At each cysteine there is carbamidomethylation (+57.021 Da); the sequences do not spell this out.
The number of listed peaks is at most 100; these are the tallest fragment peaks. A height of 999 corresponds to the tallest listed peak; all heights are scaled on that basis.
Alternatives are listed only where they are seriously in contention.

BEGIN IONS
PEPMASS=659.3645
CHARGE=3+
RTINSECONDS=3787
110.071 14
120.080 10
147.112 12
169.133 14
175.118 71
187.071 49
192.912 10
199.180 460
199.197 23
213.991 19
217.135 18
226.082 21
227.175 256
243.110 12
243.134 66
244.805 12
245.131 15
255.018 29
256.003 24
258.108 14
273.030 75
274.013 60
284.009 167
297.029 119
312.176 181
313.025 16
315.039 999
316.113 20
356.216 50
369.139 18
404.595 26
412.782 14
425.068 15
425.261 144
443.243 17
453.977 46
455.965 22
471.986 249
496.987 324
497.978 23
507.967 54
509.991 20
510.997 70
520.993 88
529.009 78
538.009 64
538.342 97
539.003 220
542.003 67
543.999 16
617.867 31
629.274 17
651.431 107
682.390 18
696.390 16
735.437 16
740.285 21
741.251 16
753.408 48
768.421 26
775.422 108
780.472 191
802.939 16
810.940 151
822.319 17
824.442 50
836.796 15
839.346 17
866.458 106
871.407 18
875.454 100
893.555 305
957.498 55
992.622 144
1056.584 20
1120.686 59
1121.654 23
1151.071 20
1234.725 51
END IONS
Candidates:
* LLQ[Deamidated]AGEENQVLELLIHR	high
Modified residues: deamidation on Q3
Calculated monoisotopic mass: 1975.0738 Da
Explained intensity: 45%
Bond coverage: 14 of 16
From protein: Mediator of RNA polymerase II transcription subunit 4 (MED4, Q9NPJ6)
Position in protein: 56-72
Organism: Homo sapiens
Observed mass: 1975.072 Da
Order not shown by the fragments: G5-E6
Peak labels:
175.118: y1+
312.176: y2+
425.261: y3+
538.342: y4+
651.431: y5+
780.472: y6+
893.555: y7+
992.622: y8+
1120.686: y9+
1234.725: y10+
617.867: y10++
682.390: y11++
775.422: y13++
810.940: y14++
875.454: y15++
227.175: b2+
356.216: b3+
866.458: y15-H2O++
199.180: a2+
187.071: GE internal
243.110: NQ internal
243.134: LQ[Deamidated] internal
258.108: Q[Deamidated]AG internal
316.113: GEE internal
110.071: Imm-H

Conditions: The analysed material came from Homo sapiens. Peptides were produced with trypsin as the protease. The technique used to fragment the peptides was HCD.